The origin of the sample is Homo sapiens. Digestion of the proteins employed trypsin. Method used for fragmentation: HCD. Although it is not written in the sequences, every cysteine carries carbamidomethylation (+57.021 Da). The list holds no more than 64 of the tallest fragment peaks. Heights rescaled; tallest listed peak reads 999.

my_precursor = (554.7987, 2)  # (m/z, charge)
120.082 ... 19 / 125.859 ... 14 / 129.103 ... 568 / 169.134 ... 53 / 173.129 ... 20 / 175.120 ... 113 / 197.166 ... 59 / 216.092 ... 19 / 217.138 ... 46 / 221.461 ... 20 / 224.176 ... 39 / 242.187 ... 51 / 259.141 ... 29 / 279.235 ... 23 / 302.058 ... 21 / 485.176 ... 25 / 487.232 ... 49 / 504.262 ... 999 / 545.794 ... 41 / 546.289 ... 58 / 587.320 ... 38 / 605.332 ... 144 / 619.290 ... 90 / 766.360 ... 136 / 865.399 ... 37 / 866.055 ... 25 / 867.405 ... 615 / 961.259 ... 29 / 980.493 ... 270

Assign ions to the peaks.
175.120  y1
504.262  y4
619.290  y5
766.360  y6
867.405  y7
980.493  y8
242.187  b2
605.332  b5
259.141  y2-NH3
487.232  y4-NH3
224.176  b2-H2O
587.320  b5-H2O
545.794  precursor-H2O 2+
546.289  precursor-NH3 2+
120.082  immonium F

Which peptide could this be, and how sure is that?
KLTFDPMTR
Probability correct: 99%

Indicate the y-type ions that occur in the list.
y1, y4, y5, y6, y7 and y8.